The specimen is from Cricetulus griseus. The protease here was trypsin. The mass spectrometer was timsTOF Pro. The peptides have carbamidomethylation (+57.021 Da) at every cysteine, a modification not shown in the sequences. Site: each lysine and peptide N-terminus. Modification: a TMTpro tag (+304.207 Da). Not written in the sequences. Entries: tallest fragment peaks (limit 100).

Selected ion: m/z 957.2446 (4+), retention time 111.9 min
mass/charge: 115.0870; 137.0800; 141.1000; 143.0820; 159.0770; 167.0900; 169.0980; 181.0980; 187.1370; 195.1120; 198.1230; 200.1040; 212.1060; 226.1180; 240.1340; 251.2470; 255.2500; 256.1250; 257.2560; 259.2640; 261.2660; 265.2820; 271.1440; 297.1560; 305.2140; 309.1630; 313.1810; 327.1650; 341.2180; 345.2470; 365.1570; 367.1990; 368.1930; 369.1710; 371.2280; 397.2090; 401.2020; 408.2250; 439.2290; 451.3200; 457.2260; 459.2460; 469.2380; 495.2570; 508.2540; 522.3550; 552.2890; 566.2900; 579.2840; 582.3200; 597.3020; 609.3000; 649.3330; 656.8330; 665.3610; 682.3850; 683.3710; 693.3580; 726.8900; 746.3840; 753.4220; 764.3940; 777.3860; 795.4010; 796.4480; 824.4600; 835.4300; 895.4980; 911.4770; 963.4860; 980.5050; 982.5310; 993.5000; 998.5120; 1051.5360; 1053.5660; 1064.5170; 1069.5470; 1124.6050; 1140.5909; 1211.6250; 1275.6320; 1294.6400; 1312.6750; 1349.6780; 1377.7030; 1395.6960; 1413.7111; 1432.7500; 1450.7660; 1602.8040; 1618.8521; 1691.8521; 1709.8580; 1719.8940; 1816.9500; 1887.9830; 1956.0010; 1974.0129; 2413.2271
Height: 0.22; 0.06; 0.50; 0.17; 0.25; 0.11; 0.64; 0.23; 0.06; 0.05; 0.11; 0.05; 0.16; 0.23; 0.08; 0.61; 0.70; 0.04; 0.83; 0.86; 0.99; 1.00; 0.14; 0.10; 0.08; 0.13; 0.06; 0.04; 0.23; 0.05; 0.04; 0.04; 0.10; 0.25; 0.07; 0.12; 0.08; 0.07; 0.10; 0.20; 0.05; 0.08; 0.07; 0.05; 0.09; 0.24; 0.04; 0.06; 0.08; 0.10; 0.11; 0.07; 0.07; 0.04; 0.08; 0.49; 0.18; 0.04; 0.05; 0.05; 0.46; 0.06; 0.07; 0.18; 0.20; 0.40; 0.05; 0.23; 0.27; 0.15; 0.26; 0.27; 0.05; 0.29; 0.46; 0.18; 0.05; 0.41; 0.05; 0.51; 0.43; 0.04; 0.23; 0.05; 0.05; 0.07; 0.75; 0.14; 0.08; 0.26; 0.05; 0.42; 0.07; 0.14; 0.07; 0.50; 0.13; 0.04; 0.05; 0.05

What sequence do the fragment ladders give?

For the precursor at m/z 957.2446 in charge state 4+, the neutral mass is 3824.949 Da.

y ladder (C-terminus first), start = water + proton (19.018):
y1 451.3200: +432.3022 = K(+304.21)
y2 522.3550: +71.0350 = A
y3 682.3850: +160.0300 = C(+57.02)
y4 753.4220: +71.0370 = A
y5 824.4600: +71.0380 = A
y6 895.4980: +71.0380 = A
y7 982.5310: +87.0330 = S
y8 1053.5660: +71.0350 = A
y9 1124.6050: +71.0390 = A
y 1450.7660: +326.1610 = residues not identified by this step
y 1618.8521: +168.0861 = possibly A + P (order not shown)
y 1719.8940: +101.0419 = T
y 1816.9500: +97.0560 = P
y 1887.9830: +71.0330 = A
y 2413.2271: +525.2441 = residues not identified by this step
Final y -> MH+: 1412.73 = residues not identified by this step

Series: b; read from: N-terminus; start: a proton (1.007):
b2 582.3200: +581.3127 = possibly N + Y, after taking off the terminal +304.21 (order not shown)
b3 683.3710: +101.0510 = T
b4 796.4480: +113.0770 = L/I
b5 911.4770: +115.0290 = D
b6 998.5120: +87.0350 = S
b7 1069.5470: +71.0350 = A
b8 1140.5909: +71.0439 = A
b9 1211.6250: +71.0341 = A
b10 1312.6750: +101.0500 = T
b11 1413.7111: +101.0361 = T
b 1709.8580: +296.1469 = residues not identified by this step

Between the cleavages of b 1709.8580 and y 1887.9830, by the precursor mass: 229.12 = possibly Q + T (order not shown)

From these steps alone: [gap 581.3127]TLDSAAATT[gap 296.1469][gap 229.12]APT[gap 168.0861][gap 326.1610]AASAAACAK. Any L could be I.

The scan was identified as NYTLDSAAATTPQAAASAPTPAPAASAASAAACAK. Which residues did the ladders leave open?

581.3127 = [TMTpro]-NY (calculated 581.313)
296.1469 = PQA (calculated 296.148)
229.12 = AAS (calculated 229.106)
168.0861 = PA (calculated 168.090)
326.1610 = PAAS (calculated 326.159)
Calculated mass 3824.950 Da; observed 3824.949 Da.

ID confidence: 99%
Peak identities: 115.09 is int. AA-CO, 143.08 is int. AA, 159.08 is int. SA, 169.10 is int. AP, 198.12 is int. PQ-CO, 200.10 is int. QA, 226.12 is int. PQ, 240.13 is int. APA, 297.16 is int. PQA, 305.21 is whole tag, 327.17 is int. TPQ, 367.20 is int. APTP, 368.19 is int. PQAA, 408.23 is int. PAPAA, 439.23 is int. PQAAA, 451.32 is y1, 469.24 is int. PAASAA, 495.26 is int. PAPAAS, 522.36 is y2, 582.32 is b2, 665.36 is b3-H2O, 682.39 is y3, 683.37 is b3, 753.42 is y4, 796.45 is b4, 824.46 is y5, 895.50 is y6, 911.48 is b5, 980.51 is b6-H2O, 982.53 is y7, 998.51 is b6, 1051.54 is b7-H2O, 1053.57 is y8, 1069.55 is b7, 1124.61 is y9, 1140.59 is b8, 1211.63 is b9, 1294.64 is b10-H2O, 1312.68 is b10, 1395.70 is b11-H2O, 1413.71 is b11, 1432.75 is y13-H2O, 1450.77 is y13, 1618.85 is y15, 1691.85 is b14-H2O, 1709.86 is b14, 1719.89 is y16, 1816.95 is y17, 1887.98 is y18, 2413.23 is y24